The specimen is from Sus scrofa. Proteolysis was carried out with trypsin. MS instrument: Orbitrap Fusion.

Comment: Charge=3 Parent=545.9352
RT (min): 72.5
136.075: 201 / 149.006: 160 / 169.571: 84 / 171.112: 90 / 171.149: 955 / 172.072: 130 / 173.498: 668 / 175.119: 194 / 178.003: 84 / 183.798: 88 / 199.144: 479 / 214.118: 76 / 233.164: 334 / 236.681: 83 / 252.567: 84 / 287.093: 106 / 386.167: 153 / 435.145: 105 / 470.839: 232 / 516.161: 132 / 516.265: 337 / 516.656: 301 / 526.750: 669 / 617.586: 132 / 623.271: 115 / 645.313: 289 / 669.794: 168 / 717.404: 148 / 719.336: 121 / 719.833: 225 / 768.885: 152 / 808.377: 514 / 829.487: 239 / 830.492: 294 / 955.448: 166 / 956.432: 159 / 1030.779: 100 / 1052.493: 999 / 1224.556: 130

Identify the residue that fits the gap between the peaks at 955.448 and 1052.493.
Difference 97.045, in line with proline (P) (residue mass 97.053).

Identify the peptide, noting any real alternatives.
{"VVVNGDPFYEFGHR": "firm"}

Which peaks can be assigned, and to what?
136.08 is immonium Y, 171.15 is a2, 172.07 is internal-NG, 175.12 is y1, 199.14 is b2, 214.12 is internal-VN, 386.17 is internal-VNGD, 516.27 is y4, 526.75 is y8++, 645.31 is y5, 669.79 is y11++, 719.34 is y12++, 808.38 is y6, 955.45 is y7, 1052.49 is y8, 1224.56 is y10

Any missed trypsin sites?
No missed cleavages.

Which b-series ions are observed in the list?
b2.

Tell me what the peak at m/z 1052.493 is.
m/z 1052.493 corresponds to y8, i.e. the last 8 residues (PFYEFGHR), charge 1+.